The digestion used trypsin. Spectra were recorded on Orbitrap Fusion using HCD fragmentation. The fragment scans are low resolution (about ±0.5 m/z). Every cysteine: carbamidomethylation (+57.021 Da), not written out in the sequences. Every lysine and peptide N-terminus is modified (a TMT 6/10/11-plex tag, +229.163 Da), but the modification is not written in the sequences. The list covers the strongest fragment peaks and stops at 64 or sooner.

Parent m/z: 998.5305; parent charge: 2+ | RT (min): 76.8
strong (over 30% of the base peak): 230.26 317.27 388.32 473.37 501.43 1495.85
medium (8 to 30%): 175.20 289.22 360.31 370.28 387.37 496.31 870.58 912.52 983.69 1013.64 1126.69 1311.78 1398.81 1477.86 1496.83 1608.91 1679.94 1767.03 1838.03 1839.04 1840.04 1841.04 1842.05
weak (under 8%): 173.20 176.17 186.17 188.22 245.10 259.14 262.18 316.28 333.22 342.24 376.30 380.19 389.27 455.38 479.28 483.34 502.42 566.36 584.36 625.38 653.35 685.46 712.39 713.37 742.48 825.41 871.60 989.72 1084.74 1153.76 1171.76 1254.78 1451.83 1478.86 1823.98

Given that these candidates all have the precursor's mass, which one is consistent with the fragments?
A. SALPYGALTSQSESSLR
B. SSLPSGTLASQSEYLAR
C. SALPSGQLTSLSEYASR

Choice C (SALPSGQLTSLSEYASR).

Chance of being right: 0.99
Assigned peaks: 1495.85 = y14, 388.32 = b2, 501.43 = b3, 473.37 = a3, 317.27 = b1, 360.31 = a2, 1496.83 = y14 isotope, 370.28 = b2-H2O, 870.58 = b7, 496.31 = y4, 1608.91 = y15, 1398.81 = y13, 1013.64 = y9, 175.20 = y1, 289.22 = a1, 1126.69 = y10, 1477.86 = y14-H2O, 983.69 = b8, 1311.78 = y12, 912.52 = y8, 1679.94 = y16, 989.72 = p-H2O++, 712.39 = y6, 389.27 = b2 isotope, 685.46 = b5, 502.42 = b3 isotope, 825.41 = y7, 483.34 = b3-H2O, 871.60 = b7 isotope, 625.38 = y5, 1153.76 = b10-H2O, 1084.74 = b9, 316.28 = y3-NH3, 1171.76 = b10, 742.48 = b6, 479.28 = y4-NH3, 262.18 = y2, 1254.78 = y11, 333.22 = y3